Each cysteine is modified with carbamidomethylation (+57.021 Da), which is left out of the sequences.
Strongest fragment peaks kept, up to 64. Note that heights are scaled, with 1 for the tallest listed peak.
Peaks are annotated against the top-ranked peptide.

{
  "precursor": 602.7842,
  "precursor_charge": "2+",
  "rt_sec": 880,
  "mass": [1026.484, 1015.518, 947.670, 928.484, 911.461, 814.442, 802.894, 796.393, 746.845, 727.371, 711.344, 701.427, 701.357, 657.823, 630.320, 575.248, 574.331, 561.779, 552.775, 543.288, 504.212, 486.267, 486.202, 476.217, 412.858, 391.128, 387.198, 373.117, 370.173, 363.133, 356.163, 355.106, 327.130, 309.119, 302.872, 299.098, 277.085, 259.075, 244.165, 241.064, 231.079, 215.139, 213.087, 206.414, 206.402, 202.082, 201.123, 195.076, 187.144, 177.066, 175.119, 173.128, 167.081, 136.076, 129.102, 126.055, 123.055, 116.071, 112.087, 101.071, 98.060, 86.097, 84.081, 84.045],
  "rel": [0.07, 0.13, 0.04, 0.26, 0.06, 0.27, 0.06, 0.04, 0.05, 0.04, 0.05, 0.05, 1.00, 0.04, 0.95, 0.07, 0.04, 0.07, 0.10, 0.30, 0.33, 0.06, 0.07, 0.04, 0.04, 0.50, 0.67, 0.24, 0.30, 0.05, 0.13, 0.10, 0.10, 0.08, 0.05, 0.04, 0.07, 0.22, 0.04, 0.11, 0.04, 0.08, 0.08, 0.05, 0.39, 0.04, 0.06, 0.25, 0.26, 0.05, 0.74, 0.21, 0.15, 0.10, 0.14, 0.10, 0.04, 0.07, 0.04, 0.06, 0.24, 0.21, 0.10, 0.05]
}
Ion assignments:
86.10,Imm-L/I
112.09,Imm-R-NH3
175.12,y1
202.08,int(SN)
213.09,b2-CH4SO
259.08,b2-H2O
277.09,b2
327.13,b3-CH4SO
363.13,a3
370.17,y3-NH3
373.12,b3-H2O
387.20,y3
391.13,b3
476.22,a4
486.20,b4-H2O
486.27,y4
504.21,b4
543.29,y5
575.25,b5
630.32,y6
701.36,y7
814.44,y8
911.46,y9-NH3
928.48,y9
1015.52,y10
Proposed peptide: [+42.0106]-M[+15.9949]SNLASGVPDR - good, 90%
PTMs: acetylation on the N-terminus and oxidation on M1; Precursor error: -1.3 ppm; Matched intensity: 65%; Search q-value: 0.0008; Measured neutral mass: 1203.554 Da

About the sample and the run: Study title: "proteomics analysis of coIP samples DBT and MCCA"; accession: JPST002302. Biological source: Mus musculus. Experimental condition: treatment: IgG control pull-down. enzyme=trypsin. Which instrument and fragmentation? Q Exactive and HCD.